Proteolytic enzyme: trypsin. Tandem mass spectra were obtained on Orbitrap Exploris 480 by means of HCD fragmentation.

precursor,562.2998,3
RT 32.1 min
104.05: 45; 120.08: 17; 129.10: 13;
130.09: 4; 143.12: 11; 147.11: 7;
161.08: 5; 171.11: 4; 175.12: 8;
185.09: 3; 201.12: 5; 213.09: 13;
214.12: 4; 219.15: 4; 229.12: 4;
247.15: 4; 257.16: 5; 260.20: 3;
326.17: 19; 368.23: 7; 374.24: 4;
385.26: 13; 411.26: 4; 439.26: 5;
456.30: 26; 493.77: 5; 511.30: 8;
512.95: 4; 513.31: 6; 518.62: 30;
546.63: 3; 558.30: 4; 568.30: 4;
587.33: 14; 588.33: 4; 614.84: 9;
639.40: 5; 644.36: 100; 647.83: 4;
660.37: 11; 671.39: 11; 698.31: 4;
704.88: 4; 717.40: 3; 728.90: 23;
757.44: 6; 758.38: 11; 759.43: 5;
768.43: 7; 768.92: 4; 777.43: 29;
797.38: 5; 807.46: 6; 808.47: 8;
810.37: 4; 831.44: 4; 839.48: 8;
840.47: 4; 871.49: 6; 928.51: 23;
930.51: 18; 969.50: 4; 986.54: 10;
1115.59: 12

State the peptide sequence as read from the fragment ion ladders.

The 3+ precursor at m/z 562.2998 corresponds to a neutral mass of 1683.878 Da.

y ions, from the C-terminus, starting at water plus a proton (19.018):
y1 147.11: +128.09 = K
y2 260.20: +113.09 = L/I
y3 374.24: +114.04 = N
y4 511.30: +137.06 = H
y5 639.40: +128.10 = K
y6 768.43: +129.03 = E
y7 839.48: +71.05 = A
y8 986.54: +147.06 = F
y9 1115.59: +129.05 = E
Intact peptide (MH+) less the final y ion: 569.29 = an unassigned stretch

From these steps alone: {569.29}EFAEKHNLK. Any L could be I.

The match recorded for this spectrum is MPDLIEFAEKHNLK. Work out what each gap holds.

MPDLI accounts for the 569.29 gap (calc. 569.288).
Its calculated mass is 1683.865 Da, and the precursor gives 1683.878.

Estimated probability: 99%
Fragment ions: 104.05: immonium M; 120.08: immonium F; 129.10: y1-H2O; 130.09: y1-NH3; 147.11: y1; 260.20: y2; 326.17: PDL internal; 374.24: y3; 493.77: y8²⁺; 511.30: y4; 518.62: y13³⁺; 558.30: y9²⁺; 568.30: PDLIE internal; 614.84: y10²⁺; 639.40: y5; 671.39: y11²⁺; 728.90: y12²⁺; 768.43: y6; 777.43: y13²⁺; 839.48: y7; 969.50: y8-NH3; 986.54: y8; 1115.59: y9
Probable second peptide in the scan: GKDIVFVGGGIGMAPLR/3 at m/z 562.99, with 175.12: y1; 456.30: y4; 513.31: b5; 587.33: y5; 644.36: y6; 660.37: b6; 757.44: y7; 871.49: y9; 928.51: y10; 930.51: b10